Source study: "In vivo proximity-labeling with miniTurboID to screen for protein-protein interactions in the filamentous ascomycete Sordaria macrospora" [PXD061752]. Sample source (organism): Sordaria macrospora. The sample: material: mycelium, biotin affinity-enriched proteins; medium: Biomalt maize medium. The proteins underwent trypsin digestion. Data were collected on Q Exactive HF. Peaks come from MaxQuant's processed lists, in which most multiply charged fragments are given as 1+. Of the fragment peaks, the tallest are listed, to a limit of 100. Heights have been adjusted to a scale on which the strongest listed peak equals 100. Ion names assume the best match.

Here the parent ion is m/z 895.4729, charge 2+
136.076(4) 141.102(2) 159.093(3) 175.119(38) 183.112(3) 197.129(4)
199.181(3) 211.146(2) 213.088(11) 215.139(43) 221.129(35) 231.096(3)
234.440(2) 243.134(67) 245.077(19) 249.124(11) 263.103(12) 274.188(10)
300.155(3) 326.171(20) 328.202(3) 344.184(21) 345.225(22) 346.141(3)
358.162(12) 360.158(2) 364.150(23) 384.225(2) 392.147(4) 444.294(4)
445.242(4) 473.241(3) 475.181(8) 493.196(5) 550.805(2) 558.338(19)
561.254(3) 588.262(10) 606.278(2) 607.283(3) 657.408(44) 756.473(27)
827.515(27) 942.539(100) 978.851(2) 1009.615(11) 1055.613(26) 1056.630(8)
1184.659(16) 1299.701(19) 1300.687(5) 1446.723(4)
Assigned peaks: 175.12 is y1 +R; 274.19 is y2 +V; 345.23 is y3 +A; 444.29 is y4 +V; 558.34 is y5 +N; 657.41 is y6 +V; 756.47 is y7 +V; 827.52 is y8 +A; 942.54 is y9 +S(+27.99); 1184.66 is y11 +EL; 1299.70 is y12 +D; 243.13 is b2 +LE; 344.18 is b3 +T; 606.28 is b5 +FD; 328.20 is y3-NH3; 326.17 is b3-H2O; 473.24 is b4-H2O; 588.26 is b5-H2O; 215.14 is a2; 213.09 is int ET-H2O; 221.13 is int TF-CO; 231.10 is int ET; 245.08 is int DE; 249.12 is int TF; 263.10 is int FD; 300.16 is int LS(+27.99)A; 346.14 is int TFD-H2O; 358.16 is int DEL; 364.15 is int TFD; 384.23 is int AVVN; 392.15 is int FDE; 493.20 is int ETFD
Match: LETFDELS(+27.99)AVVNVAVR (good)
Mods: formylation on S8
Matched intensity: 86%
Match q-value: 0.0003
Source protein: Biotin carboxylase (SMACR_09567, A0A8S8ZG96)
Residues: 1231-1246
Residues the ladder does not order: L1-E2, E6-L7